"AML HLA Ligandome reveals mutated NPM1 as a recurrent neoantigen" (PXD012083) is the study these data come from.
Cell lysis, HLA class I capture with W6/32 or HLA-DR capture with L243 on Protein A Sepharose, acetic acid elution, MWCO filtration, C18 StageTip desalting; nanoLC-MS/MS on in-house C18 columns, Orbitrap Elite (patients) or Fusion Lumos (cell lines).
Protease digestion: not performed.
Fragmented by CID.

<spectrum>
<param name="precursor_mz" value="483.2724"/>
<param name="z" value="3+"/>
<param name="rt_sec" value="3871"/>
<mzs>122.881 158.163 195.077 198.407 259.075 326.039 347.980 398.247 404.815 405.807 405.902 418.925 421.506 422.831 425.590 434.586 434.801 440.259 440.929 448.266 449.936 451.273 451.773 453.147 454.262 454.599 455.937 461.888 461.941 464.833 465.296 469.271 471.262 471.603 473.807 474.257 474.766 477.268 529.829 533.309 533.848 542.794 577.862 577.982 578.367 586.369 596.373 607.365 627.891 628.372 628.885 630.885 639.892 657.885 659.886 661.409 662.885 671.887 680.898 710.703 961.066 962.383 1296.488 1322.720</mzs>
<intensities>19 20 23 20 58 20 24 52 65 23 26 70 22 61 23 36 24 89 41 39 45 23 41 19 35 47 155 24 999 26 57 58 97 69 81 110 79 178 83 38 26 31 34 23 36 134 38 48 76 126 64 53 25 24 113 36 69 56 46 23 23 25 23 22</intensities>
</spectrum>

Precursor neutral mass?
Using (m/z − 1.00728) × 3, the mass is 1446.795 Da.

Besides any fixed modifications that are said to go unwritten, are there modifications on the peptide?
Affirmative: acetylation on the N-terminus and oxidation on M2.

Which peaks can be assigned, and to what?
[(533.31, "y5"), (661.41, "y6 +K"), (451.77, "y8^2+ +LQ"), (529.83, "y9^2+ +R"), (586.37, "y10^2+ +L"), (659.89, "y11^2+ +M[Oxidation]"), (440.26, "y11^3+"), (628.37, "b10^2+"), (671.89, "b11^2+ +S"), (577.86, "y10-NH3^2+"), (627.89, "y11-CH4SO^2+"), (259.08, "b2-H2O"), (662.89, "b11-H2O^2+"), (461.94, "precursor-CH4SO^3+"), (477.27, "precursor-H2O^3+"), (578.37, "y10-NH3^2+ isotope")]

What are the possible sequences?
[Acetyl]-SM[Oxidation]LRLQKRLASS
Estimated probability: 0.99